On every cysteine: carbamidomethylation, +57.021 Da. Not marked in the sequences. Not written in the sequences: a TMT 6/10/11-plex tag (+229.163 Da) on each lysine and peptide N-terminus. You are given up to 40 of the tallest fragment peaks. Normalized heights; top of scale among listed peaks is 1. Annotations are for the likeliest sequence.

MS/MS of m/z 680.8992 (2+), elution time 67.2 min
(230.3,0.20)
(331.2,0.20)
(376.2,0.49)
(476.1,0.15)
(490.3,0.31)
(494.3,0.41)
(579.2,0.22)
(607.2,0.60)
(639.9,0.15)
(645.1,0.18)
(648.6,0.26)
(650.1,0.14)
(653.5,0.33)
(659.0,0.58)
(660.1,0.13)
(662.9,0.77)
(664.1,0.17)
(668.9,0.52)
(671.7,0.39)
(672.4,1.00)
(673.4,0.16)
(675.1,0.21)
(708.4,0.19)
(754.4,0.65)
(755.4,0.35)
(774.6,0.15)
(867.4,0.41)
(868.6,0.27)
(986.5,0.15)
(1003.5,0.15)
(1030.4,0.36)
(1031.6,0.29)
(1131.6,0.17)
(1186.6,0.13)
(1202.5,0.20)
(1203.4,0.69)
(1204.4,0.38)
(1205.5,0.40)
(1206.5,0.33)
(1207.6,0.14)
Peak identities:
m/z 331.2: b1
m/z 376.2: y1
m/z 476.1: b2-H2O
m/z 490.3: y2
m/z 494.3: b2
m/z 579.2: a3
m/z 607.2: b3
m/z 653.5: y3
m/z 671.7: p-H2O++
m/z 708.4: b4
m/z 754.4: y4
m/z 755.4: y4 M+1
m/z 867.4: y5
m/z 868.6: y5 M+1
m/z 1030.4: y6
m/z 1031.6: y6 M+1
Interpretation: TYITYNK, very strong
Chemical formula: C58[13C]8H103N11[15N]2O17
Precursor mass error: +2.5 ppm
Intensity explained: 43%
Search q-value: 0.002
Observed mass: 1359.784 Da
Order taken from the database: none

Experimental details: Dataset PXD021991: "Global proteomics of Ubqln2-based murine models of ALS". Organisms in this study: Homo sapiens and Mus musculus. The sample: material: hippocampus; tmt channels: Ubqln2 knockout and wild type littermates mixed; method: TMT10-plex SPS-MS3, Orbitrap Fusion; fraction: 3. Protease used: trypsin. Fragmentation mode: CID. Fragment tolerance: 0.5 m/z.